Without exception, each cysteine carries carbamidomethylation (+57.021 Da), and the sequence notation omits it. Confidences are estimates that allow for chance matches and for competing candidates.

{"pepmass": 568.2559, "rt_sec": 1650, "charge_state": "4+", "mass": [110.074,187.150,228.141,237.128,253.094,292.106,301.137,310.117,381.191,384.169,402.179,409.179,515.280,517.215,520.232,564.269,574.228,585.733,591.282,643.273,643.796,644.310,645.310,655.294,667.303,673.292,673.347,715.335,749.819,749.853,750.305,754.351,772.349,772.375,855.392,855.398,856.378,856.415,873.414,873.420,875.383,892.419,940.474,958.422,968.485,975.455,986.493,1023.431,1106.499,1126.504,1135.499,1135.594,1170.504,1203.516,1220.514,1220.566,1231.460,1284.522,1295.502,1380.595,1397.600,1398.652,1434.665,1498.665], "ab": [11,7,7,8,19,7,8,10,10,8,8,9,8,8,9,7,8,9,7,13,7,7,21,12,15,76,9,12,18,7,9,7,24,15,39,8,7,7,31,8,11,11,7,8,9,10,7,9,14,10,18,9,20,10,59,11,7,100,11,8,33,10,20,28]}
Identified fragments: 110.074 Imm-H; 253.094 int. HD; 310.117 int. HDG; 384.169 b3-H2O; 402.179 b3; 520.232 y8^2+; 574.228 b5; 585.733 y9^2+; 644.310 y5-NH3; 655.294 b6-H2O; 673.292 b6; 715.335 y6-NH3; 749.819 y12^2+; 754.351 b7-H2O; 772.375 b7; 855.398 b8-H2O; 873.414 b8; 875.383 y7-NH3; 892.419 y7; 968.485 b9-H2O; 986.493 b9; 1170.504 y9; 1284.522 y10; 1380.595 y11-NH3; 1397.600 y11; 1434.665 y12-CH4SO; 1498.665 y12
Proposed peptide: TYHDGVVTINMM[Oxidation]CAESNRR
How sure: leaning
Alternative assignments: TYHDGVVTINM[Oxidation]MCAESNRR - doubtful
These differ only in where the modification sits.
Neutral mass: 2268.994 Da

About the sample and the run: The sample was taken from Mus musculus. Conditions of this sample: material: urine. Enzyme: trypsin. The instrument in this experiment was TripleTOF 5600.